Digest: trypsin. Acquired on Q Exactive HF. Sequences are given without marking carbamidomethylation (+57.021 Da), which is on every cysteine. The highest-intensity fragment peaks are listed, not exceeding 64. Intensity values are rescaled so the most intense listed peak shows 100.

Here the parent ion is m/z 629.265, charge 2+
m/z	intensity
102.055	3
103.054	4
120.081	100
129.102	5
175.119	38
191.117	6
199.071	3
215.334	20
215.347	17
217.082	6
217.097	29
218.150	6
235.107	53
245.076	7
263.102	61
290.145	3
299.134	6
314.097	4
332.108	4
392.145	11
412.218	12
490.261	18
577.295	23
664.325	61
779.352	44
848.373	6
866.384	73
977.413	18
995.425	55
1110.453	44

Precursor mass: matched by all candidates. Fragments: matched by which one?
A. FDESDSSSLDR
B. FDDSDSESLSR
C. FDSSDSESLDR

Answer: A
Matched b and y ions: 11 for A, 4 for B and 6 for C.

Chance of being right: 99%
Annotation: 102.055 [E immonium] | 120.081 [F immonium] | 175.119 [y1+] | 199.071 [ES-H2O internal] | 217.082 [ES internal] | 235.107 [a2+] | 245.076 [DE internal] | 263.102 [b2+] | 290.145 [y2+] | 314.097 [DES-H2O internal] | 332.108 [DES internal] | 392.145 [b3+] | 490.261 [y4+] | 577.295 [y5+] | 664.325 [y6+] | 779.352 [y7+] | 848.373 [y8-H2O+] | 866.384 [y8+] | 977.413 [y9-H2O+] | 995.425 [y9+] | 1110.453 [y10+]